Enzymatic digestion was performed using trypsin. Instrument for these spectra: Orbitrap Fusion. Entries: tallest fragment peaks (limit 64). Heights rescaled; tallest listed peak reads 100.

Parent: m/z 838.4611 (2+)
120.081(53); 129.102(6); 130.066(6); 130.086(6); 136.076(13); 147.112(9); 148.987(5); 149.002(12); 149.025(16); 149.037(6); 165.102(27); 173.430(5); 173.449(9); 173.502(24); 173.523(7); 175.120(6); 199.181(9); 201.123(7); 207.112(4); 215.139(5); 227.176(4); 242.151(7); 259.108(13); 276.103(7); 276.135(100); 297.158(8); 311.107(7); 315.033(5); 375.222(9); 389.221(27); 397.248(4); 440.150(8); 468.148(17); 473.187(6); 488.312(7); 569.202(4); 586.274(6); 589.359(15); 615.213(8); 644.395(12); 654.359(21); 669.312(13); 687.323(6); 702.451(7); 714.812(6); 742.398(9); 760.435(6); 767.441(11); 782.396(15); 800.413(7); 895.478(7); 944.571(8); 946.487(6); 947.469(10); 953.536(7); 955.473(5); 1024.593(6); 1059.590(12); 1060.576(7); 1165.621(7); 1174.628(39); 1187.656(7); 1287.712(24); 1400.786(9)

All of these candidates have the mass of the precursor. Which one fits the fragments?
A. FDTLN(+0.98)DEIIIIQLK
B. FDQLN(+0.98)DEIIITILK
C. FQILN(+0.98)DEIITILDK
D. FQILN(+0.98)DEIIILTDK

C, namely FQILN(+0.98)DEIITILDK. Matched fragment ions of the b and y series: 1 for A, 1 for B, 12 for C and 10 for D.

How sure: confident
Fragment matches:
- 147.112: y1 +K
- 375.222: y3 +LD
- 488.312: y4 +I
- 589.359: y5 +T
- 702.451: y6 +I
- 944.571: y8 +EI
- 1059.590: y9 +D
- 1174.628: y10 +N(+0.98)
- 1287.712: y11 +L
- 1400.786: y12 +I
- 276.135: b2 +FQ
- 389.221: b3 +I
- 129.102: y1-H2O
- 130.086: y1-NH3
- 259.108: b2-NH3
- 199.181: internal-IL-CO
- 215.139: internal-IT
- 227.176: internal-IL
- 242.151: internal-QI
- 473.187: internal-LN(+0.98)DE
- 120.081: immonium F